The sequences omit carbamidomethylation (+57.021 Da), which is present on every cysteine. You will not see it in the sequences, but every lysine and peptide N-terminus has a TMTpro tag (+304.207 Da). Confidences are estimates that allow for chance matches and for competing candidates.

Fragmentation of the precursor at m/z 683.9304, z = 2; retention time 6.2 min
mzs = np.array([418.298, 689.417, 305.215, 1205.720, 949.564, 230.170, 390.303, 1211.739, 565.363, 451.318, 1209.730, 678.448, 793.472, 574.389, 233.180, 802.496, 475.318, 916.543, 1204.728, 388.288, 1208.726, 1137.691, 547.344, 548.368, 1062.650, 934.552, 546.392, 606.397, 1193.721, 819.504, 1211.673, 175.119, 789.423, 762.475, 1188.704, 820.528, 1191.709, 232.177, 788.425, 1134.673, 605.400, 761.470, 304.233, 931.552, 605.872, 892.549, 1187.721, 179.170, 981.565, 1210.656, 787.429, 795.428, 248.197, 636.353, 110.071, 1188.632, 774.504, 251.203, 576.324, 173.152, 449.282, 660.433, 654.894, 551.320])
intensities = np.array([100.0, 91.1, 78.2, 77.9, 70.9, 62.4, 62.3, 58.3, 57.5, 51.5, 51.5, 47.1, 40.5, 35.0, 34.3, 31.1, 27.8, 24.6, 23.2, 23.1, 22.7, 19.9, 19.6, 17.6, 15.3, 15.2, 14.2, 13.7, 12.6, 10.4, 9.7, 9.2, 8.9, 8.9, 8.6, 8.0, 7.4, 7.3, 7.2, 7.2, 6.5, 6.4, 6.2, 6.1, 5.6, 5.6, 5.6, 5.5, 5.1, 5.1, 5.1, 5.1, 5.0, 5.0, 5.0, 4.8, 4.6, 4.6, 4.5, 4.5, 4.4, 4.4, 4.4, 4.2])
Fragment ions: y1 +K (451.318), y2 +N (565.363), y3 +I (678.448), y4 +D (793.472), y5 +V (892.549), y6 +G (949.564), b1 +I (418.298), b2 +G (475.318), b3 +V (574.389), b4 +D (689.417), b5 +I (802.496), b6 +N (916.543), y3-H2O (660.433), y6-H2O (931.552), a1 (390.303), a3 (546.392), a5 (774.504), intact tag (305.215)
Leading candidate: IGVDINK
Confidence in the match: very high, 99%
Modifications: only the fixed ones
Chemical formula: C49[13C]14H109N11[15N]4O17
Theoretical neutral mass: 1365.8477 Da
Error: -1.1 ppm
Explained intensity: 53%
Backbone bonds with an ion: 6 of 6
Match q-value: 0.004
Termini: one end was not made by the enzyme
Stretches of unproven order: none

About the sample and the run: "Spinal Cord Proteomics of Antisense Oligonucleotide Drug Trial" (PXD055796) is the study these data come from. The material is from Homo sapiens. Recorded for this sample: run type: fraction series; material: spinal cord tissue; extract: high-pH reversed-phase peptide fraction; fraction: 06. Proteins were digested with trypsin. MS2 spectra: HCD, acquired on Orbitrap Astral.